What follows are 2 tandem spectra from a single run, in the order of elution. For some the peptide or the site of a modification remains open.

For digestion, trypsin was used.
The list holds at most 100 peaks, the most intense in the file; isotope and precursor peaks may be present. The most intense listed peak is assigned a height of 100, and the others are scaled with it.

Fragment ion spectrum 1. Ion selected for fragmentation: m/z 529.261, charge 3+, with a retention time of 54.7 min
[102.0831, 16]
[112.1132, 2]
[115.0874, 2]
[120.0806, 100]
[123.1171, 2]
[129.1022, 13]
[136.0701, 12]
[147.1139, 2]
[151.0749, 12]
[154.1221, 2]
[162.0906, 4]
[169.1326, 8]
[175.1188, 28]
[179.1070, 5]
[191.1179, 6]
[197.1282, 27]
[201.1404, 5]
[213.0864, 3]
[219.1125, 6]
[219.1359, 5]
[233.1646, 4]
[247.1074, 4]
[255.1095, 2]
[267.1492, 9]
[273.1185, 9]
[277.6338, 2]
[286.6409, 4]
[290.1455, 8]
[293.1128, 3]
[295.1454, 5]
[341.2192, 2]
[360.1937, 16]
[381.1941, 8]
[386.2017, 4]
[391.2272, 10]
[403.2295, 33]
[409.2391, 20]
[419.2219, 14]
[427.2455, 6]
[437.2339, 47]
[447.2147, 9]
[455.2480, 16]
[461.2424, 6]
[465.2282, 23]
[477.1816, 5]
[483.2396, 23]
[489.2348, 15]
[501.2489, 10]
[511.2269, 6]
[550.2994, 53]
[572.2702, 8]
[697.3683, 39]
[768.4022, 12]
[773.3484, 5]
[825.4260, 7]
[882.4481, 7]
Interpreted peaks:
| m/z | ion |
|---|---|
| 112.1132 | a1 |
| 120.0806 | imm F |
| 169.1326 | a2 |
| 175.1188 | y1 |
| 191.1179 | internal AF-CO |
| 197.1282 | b2 |
| 219.1125 | internal AF |
| 267.1492 | internal FF-CO |
| 273.1185 | y2-NH3 |
| 290.1455 | y2 |
| 293.1128 | internal YE |
| 295.1454 | internal FF |
| 360.1937 | b3 |
| 386.2017 | y3-NH3 |
| 403.2295 | y3 |
| 461.2424 | a4 |
| 489.2348 | b4 |
| 550.2994 | y4 |
| 572.2702 | b5-H2O |
| 697.3683 | y5 |
| 768.4022 | y6 |
| 825.4260 | y7 |
| 882.4481 | y8 |
Potential peptides:
  (+26.02)-LGYETNGGAFFLDR: fairly confident, 90%

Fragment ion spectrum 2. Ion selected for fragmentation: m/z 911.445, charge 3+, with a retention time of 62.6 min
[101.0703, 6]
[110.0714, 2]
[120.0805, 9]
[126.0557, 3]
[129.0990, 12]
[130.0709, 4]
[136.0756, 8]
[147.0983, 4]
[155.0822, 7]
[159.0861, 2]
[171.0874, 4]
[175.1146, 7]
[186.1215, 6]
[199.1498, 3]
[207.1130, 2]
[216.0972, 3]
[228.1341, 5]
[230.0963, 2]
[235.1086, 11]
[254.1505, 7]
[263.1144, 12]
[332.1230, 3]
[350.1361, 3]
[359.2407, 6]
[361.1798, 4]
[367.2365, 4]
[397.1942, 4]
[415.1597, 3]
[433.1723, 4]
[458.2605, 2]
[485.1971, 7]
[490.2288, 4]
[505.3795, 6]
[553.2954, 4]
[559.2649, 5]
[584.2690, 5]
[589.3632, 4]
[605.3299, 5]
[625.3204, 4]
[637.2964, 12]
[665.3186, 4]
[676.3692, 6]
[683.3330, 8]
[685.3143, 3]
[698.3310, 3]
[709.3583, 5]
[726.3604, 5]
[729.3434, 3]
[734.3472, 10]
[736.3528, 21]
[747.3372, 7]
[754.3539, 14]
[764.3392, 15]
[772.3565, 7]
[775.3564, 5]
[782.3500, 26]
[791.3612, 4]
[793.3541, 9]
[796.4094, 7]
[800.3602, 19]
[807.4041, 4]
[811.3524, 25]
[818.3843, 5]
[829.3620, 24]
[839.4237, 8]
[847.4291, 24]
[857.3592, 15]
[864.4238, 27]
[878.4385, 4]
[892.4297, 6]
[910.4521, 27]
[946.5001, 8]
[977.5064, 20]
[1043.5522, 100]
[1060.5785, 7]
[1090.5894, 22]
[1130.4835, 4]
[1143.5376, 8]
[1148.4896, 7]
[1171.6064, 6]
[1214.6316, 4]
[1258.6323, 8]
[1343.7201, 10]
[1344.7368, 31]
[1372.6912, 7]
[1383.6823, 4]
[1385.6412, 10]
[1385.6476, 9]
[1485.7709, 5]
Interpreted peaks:
| m/z | ion |
|---|---|
| 101.0703 | imm Q |
| 120.0805 | imm F |
| 136.0756 | imm Y |
| 235.1086 | a2 |
| 332.1230 | b3-H2O |
| 350.1361 | b3 |
| 359.2407 | y3 |
| 433.1723 | b4-H2O |
| 485.1971 | internal PNSAD |
| 584.2690 | internal PNSADV |
| 734.3472 | y6 |
| 847.4291 | y7 |
| 946.5001 | y8 |
| 1043.5522 | y9 |
| 1130.4835 | b11-H2O |
| 1148.4896 | b11 |
| 1171.6064 | y10 |
| 1258.6323 | y11 |
| 1372.6912 | y12 |
| 1485.7709 | y13 |
Potential peptides:
  DFSTNPNSADVVLNSQPVLN(-17.03)YDALR: tentative, 40%